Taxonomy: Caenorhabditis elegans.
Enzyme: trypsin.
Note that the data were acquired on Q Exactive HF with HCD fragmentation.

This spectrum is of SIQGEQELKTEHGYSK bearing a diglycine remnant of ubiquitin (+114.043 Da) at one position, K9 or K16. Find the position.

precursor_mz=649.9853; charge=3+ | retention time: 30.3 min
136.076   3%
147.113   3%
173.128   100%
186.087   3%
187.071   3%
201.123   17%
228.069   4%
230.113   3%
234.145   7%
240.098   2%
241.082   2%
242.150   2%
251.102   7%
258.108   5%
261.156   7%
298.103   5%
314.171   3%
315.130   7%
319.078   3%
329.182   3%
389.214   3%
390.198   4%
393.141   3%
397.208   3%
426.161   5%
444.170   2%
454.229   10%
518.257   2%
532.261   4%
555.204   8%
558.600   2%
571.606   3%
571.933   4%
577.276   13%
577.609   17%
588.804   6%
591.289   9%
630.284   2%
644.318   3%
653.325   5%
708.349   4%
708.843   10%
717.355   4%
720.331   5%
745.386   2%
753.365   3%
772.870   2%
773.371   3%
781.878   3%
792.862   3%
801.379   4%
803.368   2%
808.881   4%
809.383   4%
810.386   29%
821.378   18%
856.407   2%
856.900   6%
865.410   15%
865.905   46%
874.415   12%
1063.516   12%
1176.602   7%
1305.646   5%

The ion evidence from y4 at 454.229, y5 at 591.289 and y7 at 821.378 matches a modified K9 and not a modification on K16. The modification is placed on K9, which gives SIQGEQELK(+114.04)TEHGYSK.

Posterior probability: 99%
Peak labels: Imm-Y 136.076, y1 147.113, a2 173.128, internal QG 186.087, internal GE 187.071, b2 201.123, internal EQ-CO 230.113, y2 234.145, internal EQ-H2O 240.098, internal IQ 242.150, internal YS 251.102, internal EQ 258.108, internal QGE 315.130, b3 329.182, y3 397.208, internal GEQE 444.170, y4 454.229, y8^2+ 532.261, y9^2+ 588.804, y5 591.289, y10^2+ 653.325, y11-H2O^2+ 708.349, y11-NH3^2+ 708.843, y11^2+ 717.355, y6 720.331, y12-H2O^2+ 772.870, y12-H2O^2+ isotope 773.371, y12^2+ 781.878, y13-H2O^2+ 801.379, y7-H2O 803.368, y13^2+ 810.386, y7 821.378, y14-H2O^2+ 865.410, y14-NH3^2+ 865.905, y14^2+ 874.415, y8 1063.516, y9 1176.602, y10 1305.646